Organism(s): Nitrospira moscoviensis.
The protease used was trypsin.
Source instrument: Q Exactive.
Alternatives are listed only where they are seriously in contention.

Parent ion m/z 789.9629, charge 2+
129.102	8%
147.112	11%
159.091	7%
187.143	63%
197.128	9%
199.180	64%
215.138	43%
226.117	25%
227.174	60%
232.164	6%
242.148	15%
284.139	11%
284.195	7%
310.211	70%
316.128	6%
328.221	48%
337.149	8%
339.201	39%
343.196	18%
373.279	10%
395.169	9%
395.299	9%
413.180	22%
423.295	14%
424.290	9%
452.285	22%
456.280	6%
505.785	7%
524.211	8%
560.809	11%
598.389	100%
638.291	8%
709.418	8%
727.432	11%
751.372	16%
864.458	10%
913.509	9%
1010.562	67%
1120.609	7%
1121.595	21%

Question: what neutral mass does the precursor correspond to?
With 1.00728 as the proton mass, (m/z − 1.00728) × 2 = 1577.911 Da.

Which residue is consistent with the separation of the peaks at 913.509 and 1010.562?
The gap comes to 97.053. The residue that fits is proline (P), residue mass 97.053.

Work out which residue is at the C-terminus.
Lysine, K.

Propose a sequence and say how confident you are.
LITIQPWEPQLIK
Confidence: 99%
Next best: none

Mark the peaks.
147.112 (y1), 373.279 (y3), 598.389 (y5), 727.432 (y6), 913.509 (y7), 1010.562 (y8), 505.785 (y8 2+), 227.174 (b2), 328.221 (b3), 129.102 (y1-H2O), 709.418 (y6-H2O), 1120.609 (y9-H2O), 1121.595 (y9-NH3), 560.809 (y9-H2O 2+), 310.211 (b3-H2O), 423.295 (b4-H2O), 199.180 (a2), 187.143 (int(IT-CO)), 197.128 (int(IT-H2O)), 215.138 (int(IT)), 226.117 (int(QP)), 242.148 (int(IQ)), 284.139 (int(PW)), 316.128 (int(WE)), 339.201 (int(IQP)), 343.196 (int(TIQ)), 395.169 (int(PWE-H2O)), 413.180 (int(PWE)), 452.285 (int(PQLI)), 456.280 (int(ITIQ)), 638.291 (int(PWEPQ)), 751.372 (int(PWEPQL)), 159.091 (immonium W)

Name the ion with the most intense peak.
m/z 598.389 is identified as y5, representing the last 5 residues (PQLIK), charge 1+.

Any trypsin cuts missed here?
The peptide contains none.